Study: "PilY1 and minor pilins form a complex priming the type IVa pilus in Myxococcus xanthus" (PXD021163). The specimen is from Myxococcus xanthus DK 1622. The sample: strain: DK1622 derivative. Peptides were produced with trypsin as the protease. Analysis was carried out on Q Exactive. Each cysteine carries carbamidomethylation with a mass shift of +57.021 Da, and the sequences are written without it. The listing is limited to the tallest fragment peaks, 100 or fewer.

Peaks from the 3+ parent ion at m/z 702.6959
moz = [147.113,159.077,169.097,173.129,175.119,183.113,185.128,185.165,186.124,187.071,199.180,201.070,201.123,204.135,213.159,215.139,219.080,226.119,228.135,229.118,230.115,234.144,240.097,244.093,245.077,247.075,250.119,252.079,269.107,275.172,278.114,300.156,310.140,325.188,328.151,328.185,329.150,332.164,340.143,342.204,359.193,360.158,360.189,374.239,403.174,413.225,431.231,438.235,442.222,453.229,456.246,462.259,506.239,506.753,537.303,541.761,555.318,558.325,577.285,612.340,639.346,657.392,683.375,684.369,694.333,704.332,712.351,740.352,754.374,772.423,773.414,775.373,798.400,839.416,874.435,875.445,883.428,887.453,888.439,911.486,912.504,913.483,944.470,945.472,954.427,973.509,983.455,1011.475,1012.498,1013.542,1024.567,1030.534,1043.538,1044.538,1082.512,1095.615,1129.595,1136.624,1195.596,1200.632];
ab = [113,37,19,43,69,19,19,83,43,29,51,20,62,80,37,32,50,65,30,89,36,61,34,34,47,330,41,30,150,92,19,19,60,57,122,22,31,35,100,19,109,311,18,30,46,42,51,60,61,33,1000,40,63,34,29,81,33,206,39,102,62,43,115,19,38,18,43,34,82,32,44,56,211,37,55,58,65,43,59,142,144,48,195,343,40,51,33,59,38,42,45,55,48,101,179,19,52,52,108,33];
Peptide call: KPAENVDEQALIDAGVPPDK, high, 99%
Error: +0.9 ppm; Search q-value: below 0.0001; Source protein: Type IV pilus assembly ATPase PilB (pilB, Q1D098); Neutral mass: 2105.066 Da
Ions assigned: 147.113 -> y1 | 228.135 -> internal-AGV | 244.093 -> internal-DAG | 300.156 -> internal-IDA | 310.140 -> internal-PPD | 325.188 -> internal-AGVP | 342.204 -> internal-LID | 359.193 -> y3 | 438.235 -> y4-H2O | 456.246 -> y4 | 506.239 -> b9^2 | 537.303 -> y5-H2O | 541.761 -> b10^2 | 555.318 -> y5 | 612.340 -> y6 | 639.346 -> b6 | 683.375 -> y7 | 712.351 -> b13^2 | 754.374 -> b7 | 798.400 -> y8 | 911.486 -> y9 | 1011.475 -> b9 | 1024.567 -> y10 | 1082.512 -> b10 | 1095.615 -> y11 | 1195.596 -> b11